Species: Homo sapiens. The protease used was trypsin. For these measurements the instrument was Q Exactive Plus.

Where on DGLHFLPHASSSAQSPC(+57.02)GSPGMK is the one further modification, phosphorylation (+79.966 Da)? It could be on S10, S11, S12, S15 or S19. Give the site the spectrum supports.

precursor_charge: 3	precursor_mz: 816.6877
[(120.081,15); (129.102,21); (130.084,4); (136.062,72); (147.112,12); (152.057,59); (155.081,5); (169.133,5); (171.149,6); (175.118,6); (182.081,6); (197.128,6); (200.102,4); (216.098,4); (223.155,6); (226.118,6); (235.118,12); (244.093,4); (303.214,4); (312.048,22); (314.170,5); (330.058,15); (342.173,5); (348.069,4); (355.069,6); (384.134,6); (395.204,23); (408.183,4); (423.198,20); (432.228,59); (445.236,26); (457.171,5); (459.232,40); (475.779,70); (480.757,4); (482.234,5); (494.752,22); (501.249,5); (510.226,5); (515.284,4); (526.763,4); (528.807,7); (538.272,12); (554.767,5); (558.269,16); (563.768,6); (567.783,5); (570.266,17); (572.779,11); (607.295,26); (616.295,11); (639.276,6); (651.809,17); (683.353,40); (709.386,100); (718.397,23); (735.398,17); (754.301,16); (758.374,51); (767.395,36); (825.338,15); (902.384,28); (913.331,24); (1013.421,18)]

site: S19 | peptide: DGLHFLPHASSSAQSPC(+57.02)GS(+79.97)PGMK. Looking at y8^2 at 457.171 and y8 at 913.331, the match is with S19, not with S15. Looking at y8^2 at 457.171 and y8 at 913.331, the match is with S19, not with S12. Compatible with y8^2 at 457.171 and y8 at 913.331: S19. Not compatible: S11.

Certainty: 0.98
Peak labels:
* 120.08 = imm F
* 129.10 = y1-H2O
* 130.08 = y1-NH3
* 147.11 = y1
* 342.17 = b6^2
* 395.20 = a4
* 408.18 = y8-H3PO4^2
* 423.20 = b4
* 432.23 = y4
* 457.17 = y8^2
* 459.23 = b8^2
* 494.75 = b9^2
* 501.25 = y5-H3PO4
* 538.27 = b10^2
* 558.27 = y6-H3PO4
* 570.27 = b5
* 572.78 = b11-H2O^2
* 616.30 = b12-H2O^2
* 651.81 = b13-H2O^2
* 683.35 = b6
* 902.38 = y9-H3PO4
* 913.33 = y8
* 1013.42 = y19^2